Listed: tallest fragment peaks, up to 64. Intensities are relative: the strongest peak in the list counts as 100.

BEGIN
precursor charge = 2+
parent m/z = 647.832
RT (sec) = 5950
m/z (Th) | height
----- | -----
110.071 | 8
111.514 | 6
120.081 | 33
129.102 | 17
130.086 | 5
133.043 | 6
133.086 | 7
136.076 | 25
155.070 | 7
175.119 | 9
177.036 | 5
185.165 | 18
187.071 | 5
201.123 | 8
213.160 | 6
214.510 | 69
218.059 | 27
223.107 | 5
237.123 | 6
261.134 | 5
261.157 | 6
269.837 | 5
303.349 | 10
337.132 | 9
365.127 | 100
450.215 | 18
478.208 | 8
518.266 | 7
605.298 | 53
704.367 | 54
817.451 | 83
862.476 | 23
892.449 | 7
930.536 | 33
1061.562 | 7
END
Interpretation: C(+57.02)GFIIVSASGGAR
Certainty: confident
Modified residues: carbamidomethylation on C1; Share of listed intensity explained: 67%; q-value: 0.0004; Order not shown by the fragments: C1-G2, A8-A12
Identified fragments:
120.081  immonium F
133.043  a1
175.119  y1
185.165  IV-CO internal
213.160  IV internal
218.059  b2
261.157  FI internal
337.132  a3
365.127  b3
450.215  a4
478.208  b4
518.266  y6
605.298  y7
704.367  y8
817.451  y9
930.536  y10

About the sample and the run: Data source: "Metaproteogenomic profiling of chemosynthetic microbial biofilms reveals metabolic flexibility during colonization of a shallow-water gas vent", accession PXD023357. Experimental condition: organism: microbial mat metagenome (Epsilon- and Gammaproteobacteria); material: filamentous microbial biofilm; setting: shallow-water marine gas vent, about 3 m depth; extract: total protein, Laemmli buffer and urea, in-gel trypsin digest; method: label-free nanoLC-MS/MS, C18, Q Exactive HF, data-dependent acquisition. The proteins were cleaved with trypsin.